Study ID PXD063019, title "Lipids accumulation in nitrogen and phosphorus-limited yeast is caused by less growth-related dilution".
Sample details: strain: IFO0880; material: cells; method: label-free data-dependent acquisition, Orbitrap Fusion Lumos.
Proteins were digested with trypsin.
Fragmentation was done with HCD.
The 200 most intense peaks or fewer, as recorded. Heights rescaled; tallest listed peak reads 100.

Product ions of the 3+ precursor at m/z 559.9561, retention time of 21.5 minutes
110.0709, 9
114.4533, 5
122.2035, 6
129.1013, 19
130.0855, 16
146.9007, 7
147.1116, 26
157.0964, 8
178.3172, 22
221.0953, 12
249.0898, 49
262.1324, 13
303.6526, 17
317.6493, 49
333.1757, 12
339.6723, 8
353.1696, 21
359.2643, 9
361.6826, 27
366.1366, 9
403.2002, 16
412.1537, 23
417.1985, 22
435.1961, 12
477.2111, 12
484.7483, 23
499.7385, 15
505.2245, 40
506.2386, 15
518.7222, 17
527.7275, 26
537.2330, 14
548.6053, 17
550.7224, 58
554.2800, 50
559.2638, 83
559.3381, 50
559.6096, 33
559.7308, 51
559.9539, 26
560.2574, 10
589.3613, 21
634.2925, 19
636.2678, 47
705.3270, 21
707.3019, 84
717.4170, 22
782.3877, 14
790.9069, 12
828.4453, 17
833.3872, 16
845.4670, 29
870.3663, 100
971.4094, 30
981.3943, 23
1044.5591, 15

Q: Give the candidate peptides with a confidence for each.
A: PAEHAQAQQQTELVK [99%]

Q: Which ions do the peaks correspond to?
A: 110.0709 -> imm(H), 129.1013 -> y1-H2O, 130.0855 -> y1-NH3, 147.1116 -> y1, 317.6493 -> b6++, 353.1696 -> b7++, 359.2643 -> y3, 417.1985 -> b8++, 435.1961 -> b4, 506.2386 -> b5, 554.2800 -> parent-NH3+++, 559.9539 -> parent+++, 589.3613 -> y5, 634.2925 -> b6, 705.3270 -> b7, 717.4170 -> y6, 782.3877 -> y14-NH3++, 790.9069 -> y14++, 828.4453 -> y7-NH3, 833.3872 -> b8, 845.4670 -> y7, 1044.5591 -> y9

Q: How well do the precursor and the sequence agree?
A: The error is -1.0 ppm relative to the theoretical m/z of 559.9567.

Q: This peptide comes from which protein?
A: FGENESH: predicted gene_9.344 protein (FGENESH: predicted gene_9.344, A0A0K3CKB7, Rhodotorula toruloides), residues 680 to 694 (not unique: other genes encoding it, 1).

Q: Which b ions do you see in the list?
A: b4, b5, b6, b7 and b8.